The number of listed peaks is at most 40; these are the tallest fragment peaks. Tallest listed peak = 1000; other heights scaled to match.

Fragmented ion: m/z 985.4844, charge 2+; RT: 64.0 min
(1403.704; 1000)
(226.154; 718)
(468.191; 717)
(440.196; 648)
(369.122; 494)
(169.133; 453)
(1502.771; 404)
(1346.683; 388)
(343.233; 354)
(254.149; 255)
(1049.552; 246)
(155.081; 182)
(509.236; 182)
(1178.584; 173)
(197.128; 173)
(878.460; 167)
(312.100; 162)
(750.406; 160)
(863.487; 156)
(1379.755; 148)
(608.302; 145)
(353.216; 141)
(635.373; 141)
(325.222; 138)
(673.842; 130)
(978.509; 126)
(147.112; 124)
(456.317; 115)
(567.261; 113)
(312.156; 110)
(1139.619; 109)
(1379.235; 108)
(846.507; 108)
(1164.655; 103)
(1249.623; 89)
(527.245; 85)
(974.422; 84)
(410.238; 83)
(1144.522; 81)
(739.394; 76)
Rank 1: C[+39.9949]APGVVGPAEADIDFDIIK, more likely than not, 75%
Interpreted peaks: y1 147.11 | int. PG 155.08 | int. PGV 254.15 | b3 312.10 | int. PGVV 353.22 | b4 369.12 | int. PGVVG 410.24 | a5 440.20 | b5 468.19 | b6 567.26 | y5 635.37 | y12++ 673.84 | y6 750.41 | y7 863.49 | y17++ 878.46 | y8 978.51 | y9 1049.55 | y10 1178.58 | y11 1249.62 | y12 1346.68 | y13 1403.70 | y14 1502.77

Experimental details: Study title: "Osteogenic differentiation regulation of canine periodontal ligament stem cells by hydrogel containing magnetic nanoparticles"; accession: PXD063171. The specimen is from Canis lupus lupus. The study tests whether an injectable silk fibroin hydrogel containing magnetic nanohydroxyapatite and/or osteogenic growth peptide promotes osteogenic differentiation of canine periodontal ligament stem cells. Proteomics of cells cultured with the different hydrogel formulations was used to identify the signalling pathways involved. Conditions of this sample: material: periodontal ligament stem cells. Digested with trypsin. Measurements were performed with Q Exactive as the instrument.